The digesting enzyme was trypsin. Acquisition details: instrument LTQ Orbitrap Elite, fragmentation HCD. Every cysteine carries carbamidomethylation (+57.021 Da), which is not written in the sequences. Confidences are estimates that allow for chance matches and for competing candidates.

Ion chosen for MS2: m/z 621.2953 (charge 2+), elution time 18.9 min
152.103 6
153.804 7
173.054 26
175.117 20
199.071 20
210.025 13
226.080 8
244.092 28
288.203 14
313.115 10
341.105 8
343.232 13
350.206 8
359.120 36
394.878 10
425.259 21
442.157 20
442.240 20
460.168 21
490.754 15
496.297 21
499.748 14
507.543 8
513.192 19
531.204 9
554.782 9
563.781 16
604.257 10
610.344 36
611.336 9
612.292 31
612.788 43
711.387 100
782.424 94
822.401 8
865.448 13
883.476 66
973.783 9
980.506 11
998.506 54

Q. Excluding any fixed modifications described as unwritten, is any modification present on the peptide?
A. Yes. Modification entry: deamidation on N1.

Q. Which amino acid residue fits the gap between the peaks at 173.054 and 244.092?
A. Taking the difference yields 71.038, in agreement with alanine (A), residue mass 71.037.

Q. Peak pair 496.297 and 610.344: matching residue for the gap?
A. Gap 114.047: asparagine (N), residue mass 114.043.

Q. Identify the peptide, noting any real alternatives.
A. N[Deamidated]GADTATNAHLR
Confidence in the match: 99%

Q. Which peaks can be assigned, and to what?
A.
  711.387 y6
  782.424 y7
  883.476 y8
  998.506 y9
  612.788 precursor-NH3++
  359.120 b4
  610.344 y5
  612.292 precursor-H2O++
  244.092 b3
  173.054 b2
  425.259 y3
  496.297 y4
  460.168 b5
  175.117 y1
  442.240 y8++
  442.157 b5-H2O
  513.192 b6-H2O
  563.781 y11++
  490.754 y9-H2O++
  288.203 y2
  499.748 y9++
  865.448 y8-H2O
  980.506 y9-H2O
  554.782 y11-H2O++
  531.204 b6
  341.105 b4-H2O
  226.080 b3-H2O